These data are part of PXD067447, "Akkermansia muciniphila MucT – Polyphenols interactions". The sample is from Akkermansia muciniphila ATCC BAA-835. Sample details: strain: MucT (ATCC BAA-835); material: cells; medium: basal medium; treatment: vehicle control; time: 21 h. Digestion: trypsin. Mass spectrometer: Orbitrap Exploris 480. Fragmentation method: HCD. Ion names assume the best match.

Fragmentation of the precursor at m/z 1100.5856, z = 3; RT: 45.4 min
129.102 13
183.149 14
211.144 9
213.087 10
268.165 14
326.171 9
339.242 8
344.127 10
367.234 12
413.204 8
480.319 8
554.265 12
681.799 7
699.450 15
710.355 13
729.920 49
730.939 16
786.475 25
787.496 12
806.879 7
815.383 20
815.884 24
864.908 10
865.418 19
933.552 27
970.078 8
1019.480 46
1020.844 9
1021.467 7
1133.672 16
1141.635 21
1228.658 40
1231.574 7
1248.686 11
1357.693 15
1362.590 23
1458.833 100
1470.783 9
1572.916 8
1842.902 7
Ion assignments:
m/z 699.450: y_6
m/z 786.475: y_7
m/z 933.552: y_8
m/z 1133.672: y_10
m/z 1248.686: y_11
m/z 1458.833: y_13
m/z 729.920: y_13^2
m/z 1019.480: b_10
m/z 1231.574: b_12
m/z 1362.590: b_13
m/z 681.799: b_13^2
m/z 815.383: b_16^2
m/z 864.908: b_17^2
m/z 129.102: y_1-H2O
m/z 806.879: b_16-NH3^2
m/z 183.149: internal-PI-CO
m/z 211.144: internal-PI
m/z 213.087: internal-PD
m/z 268.165: internal-PIG
m/z 326.171: internal-PID
m/z 344.127: internal-PDM
m/z 367.234: internal-PIGV
m/z 413.204: internal-PIDS
m/z 480.319: internal-PIGVI
m/z 554.265: internal-PDMPI
m/z 815.884: b_16^2+i
Assignment: GFATGDENKVPDMPIGVIPIDSIFSPVTRVK
Probability correct: 0.90
Modifications: none
Elemental formula: C149H239N37O45S
Monoisotopic mass: 3298.7271 Da
Precursor mass error: +2.4 ppm
Cleavages seen: 11 of 30
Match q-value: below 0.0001
Protein match: DNA-directed RNA polymerase subunit alpha (rpoA, B2UL53)
Location: 164-194